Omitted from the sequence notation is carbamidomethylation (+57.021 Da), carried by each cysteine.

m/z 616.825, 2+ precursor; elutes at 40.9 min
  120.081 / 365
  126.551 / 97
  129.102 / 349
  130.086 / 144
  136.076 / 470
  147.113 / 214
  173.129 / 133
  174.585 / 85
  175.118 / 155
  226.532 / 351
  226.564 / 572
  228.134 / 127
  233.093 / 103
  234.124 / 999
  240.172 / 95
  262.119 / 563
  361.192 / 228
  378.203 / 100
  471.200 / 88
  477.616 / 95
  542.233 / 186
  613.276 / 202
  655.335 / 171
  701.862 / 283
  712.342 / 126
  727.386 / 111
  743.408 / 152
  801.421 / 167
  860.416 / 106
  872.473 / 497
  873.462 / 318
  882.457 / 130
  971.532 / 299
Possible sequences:
1. NFVAFHDAAIK | 90%
Modifications: none
Theoretical neutral mass: 1231.6350 Da
Matched intensity: 48%
Measured neutral mass: 1231.635 Da
Residues whose order the peaks leave open: N1-F2, F5-I10
Peak identities: 234.124 a2, 262.119 b2, 872.473 y8, 120.081 imm. F, 129.102 y1-H2O, 971.532 y9, 361.192 b3, 147.113 y1, 801.421 y7, 130.086 y1-NH3, 471.200 int(AFHD)

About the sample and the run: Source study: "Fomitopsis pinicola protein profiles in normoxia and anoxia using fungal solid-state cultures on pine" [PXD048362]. organism=Fomitopsis pinicola. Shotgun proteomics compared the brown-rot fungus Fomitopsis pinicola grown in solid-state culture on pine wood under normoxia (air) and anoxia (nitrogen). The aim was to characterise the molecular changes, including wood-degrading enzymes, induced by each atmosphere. The proteins had been digested by trypsin. Run on Orbitrap Exploris 480.